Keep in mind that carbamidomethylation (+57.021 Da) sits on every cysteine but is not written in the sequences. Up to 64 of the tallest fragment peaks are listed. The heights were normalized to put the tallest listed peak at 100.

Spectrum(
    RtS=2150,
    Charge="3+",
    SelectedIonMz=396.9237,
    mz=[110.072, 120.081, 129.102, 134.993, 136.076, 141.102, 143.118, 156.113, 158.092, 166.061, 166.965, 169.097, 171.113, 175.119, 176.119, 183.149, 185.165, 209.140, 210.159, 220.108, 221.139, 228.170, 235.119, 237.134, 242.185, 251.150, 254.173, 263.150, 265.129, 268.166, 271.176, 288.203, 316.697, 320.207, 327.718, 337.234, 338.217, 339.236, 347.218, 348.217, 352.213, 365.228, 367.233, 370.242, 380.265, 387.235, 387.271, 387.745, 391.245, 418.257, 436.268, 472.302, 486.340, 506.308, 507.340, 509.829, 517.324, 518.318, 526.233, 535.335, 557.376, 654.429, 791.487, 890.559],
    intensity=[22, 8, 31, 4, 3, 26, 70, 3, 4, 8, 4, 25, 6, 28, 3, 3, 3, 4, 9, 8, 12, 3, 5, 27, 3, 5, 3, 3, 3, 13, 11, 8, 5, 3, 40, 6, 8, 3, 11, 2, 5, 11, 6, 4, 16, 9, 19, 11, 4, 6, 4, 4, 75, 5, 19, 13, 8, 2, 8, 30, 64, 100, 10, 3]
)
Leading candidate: (+42.01)-KKVHPAVVIR (prob. 99%)
Theoretical neutral mass: 1187.7503 Da
Mass error: -0.8 ppm
Bonds covered: 9 of 9
Protein: Large ribosomal subunit protein uL14 (RPL23, P62829)
Location: 74-83
Protein's organism: Homo sapiens
Measured neutral mass: 1187.749 Da
Residues whose order the peaks leave open: none
Fragment annotation:
654.429  y6
486.340  y4
143.118  a1
557.376  y5
327.718  y6++
535.335  b4
175.119  y1
237.134  internal VH
141.102  b2-H2O++
169.097  internal PA
110.072  immonium H
387.271  y3
507.340  a4
380.265  b3-H2O
268.166  internal PAV
509.829  y9++
365.228  internal KVH
271.176  y2-NH3
791.487  y7
517.324  b4-H2O
288.203  y2
171.113  b1
367.233  internal PAVV
235.119  internal HP
316.697  b5++
352.213  b6++
370.242  y3-NH3
158.092  y1-NH3
209.140  internal VH-CO
391.245  parent-NH3+++
228.170  internal KV
890.559  y8

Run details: The material is from Homo sapiens. The digestion used trypsin. MS/MS fragmentation: HCD.